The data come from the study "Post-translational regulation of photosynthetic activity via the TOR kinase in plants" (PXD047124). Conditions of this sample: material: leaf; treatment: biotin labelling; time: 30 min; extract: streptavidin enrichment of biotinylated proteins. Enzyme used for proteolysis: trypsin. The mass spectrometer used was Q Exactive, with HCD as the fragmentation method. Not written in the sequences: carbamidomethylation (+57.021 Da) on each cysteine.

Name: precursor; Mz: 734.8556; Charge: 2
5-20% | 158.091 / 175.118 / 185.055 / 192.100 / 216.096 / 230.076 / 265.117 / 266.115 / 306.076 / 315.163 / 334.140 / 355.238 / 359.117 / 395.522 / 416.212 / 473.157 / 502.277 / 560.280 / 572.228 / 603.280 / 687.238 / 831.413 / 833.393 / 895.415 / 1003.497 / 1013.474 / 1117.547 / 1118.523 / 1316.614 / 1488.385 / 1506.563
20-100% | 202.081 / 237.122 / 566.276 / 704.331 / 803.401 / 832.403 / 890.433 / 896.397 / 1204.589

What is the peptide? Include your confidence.
YTSNLSVTNDQAR
How sure: 99%

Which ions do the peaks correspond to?
175.118 y1 | 603.280 y5 | 704.331 y6 | 803.401 y7 | 890.433 y8 | 1003.497 y9 | 1117.547 y10 | 1204.589 y11 | 265.117 b2 | 158.091 y1-NH3 | 334.140 b3-H2O | 237.122 a2 | 202.081 int SN | 216.096 int TN | 230.076 int ND | 315.163 int SNL | 416.212 int TSNL

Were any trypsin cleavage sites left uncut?
None were missed.

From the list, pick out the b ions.
b2.

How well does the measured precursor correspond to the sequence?
The expected m/z is 734.8550, making the error +0.9 ppm.

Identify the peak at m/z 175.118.
Ion y1 is the peak at m/z 175.118: the last residue (R), charge 1+.